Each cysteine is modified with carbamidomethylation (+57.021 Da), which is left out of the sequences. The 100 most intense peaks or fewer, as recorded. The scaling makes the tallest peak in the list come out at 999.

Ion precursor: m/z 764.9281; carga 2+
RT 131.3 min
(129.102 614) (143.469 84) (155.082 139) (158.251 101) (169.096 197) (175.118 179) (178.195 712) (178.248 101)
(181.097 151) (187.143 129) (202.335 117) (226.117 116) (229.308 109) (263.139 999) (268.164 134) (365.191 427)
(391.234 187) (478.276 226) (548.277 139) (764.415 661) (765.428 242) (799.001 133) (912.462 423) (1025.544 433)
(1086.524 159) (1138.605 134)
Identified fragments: y2 +PF 263.139, y3 +K 391.234, b3 +LNH 365.191, b4 +L 478.276, b8 912.462, b9 +L 1025.544, b10 +L 1138.605, b5-NH3 548.277
Peptide: LNHLSFAELLKPF (prob. 99%)
Molecular formula: C74H113N17O18
Calculated mass: 1527.8449 Da
Precursor mass error: -2.2 ppm
Bonds covered: 6 of 12
Species: Homo sapiens

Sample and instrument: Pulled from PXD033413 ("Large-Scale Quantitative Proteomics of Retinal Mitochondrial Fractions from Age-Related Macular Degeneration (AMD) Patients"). Taxonomy: Homo sapiens. The sample: material: retinal pigment epithelium, organelle-enriched fraction; clinical group: early AMD (Minnesota Grading System stage 2). Digested with trypsin. The instrument used was Orbitrap Fusion Lumos.